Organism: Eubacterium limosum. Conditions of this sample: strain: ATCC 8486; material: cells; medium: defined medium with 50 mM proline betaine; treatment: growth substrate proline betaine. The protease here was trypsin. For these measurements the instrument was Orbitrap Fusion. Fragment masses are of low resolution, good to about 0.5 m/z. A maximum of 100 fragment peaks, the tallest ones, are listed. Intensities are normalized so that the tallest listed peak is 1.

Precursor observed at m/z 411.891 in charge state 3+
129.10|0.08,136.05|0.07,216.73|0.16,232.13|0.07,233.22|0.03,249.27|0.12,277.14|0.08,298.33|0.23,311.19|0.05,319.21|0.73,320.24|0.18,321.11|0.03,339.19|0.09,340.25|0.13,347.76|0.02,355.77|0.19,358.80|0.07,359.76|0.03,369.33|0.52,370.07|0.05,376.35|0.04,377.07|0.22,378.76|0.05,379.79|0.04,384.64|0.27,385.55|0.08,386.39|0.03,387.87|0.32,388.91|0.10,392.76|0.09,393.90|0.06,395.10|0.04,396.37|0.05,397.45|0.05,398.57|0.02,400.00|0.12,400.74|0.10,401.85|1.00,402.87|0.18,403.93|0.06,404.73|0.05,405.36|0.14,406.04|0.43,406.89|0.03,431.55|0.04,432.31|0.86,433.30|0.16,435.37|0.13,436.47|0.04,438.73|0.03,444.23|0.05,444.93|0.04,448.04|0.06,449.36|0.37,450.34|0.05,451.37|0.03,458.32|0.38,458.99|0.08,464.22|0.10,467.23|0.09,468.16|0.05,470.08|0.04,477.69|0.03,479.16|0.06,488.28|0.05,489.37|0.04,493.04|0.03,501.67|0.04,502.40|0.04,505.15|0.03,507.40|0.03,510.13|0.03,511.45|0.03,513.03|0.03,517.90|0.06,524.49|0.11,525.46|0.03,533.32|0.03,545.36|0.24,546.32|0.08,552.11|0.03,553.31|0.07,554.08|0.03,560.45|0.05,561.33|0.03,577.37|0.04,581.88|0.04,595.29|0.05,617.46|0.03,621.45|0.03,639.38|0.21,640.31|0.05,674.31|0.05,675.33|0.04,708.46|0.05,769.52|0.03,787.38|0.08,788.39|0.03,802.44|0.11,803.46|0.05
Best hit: KAGPLGN(+0.98)YLSGR
How sure: 95%
Modifications: deamidation on N7 | Elemental formula: C54H88N16O17 | Monoisotopic mass: 1232.6513 Da | Share of listed intensity explained: 52% | Bonds covered: 6 of 11 | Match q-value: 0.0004 | Observed mass: 1232.651 Da | Order not shown by the fragments: K1-L5, G11-R12
Peak labels: 401.85 -> b8(2+), 432.31 -> y4, 319.21 -> y3, 406.04 -> precursor-H2O(3+), 458.32 -> b9(2+), 449.36 -> b5-H2O or b9-H2O(2+), 384.64 -> y7(2+), 298.33 -> y5(2+), 639.38 -> b7, 355.77 -> y6(2+), 216.73 -> y4(2+), 433.30 -> y4 13C, 802.44 -> b8, 524.49 -> b6, 467.23 -> b5, 392.76 -> b8-H2O(2+), 232.13 -> y2, 136.05 -> Imm-Y, 803.46 -> b8 13C, 640.31 -> b7 13C, 595.29 -> y5, 577.37 -> y5-H2O, 525.46 -> b6 13C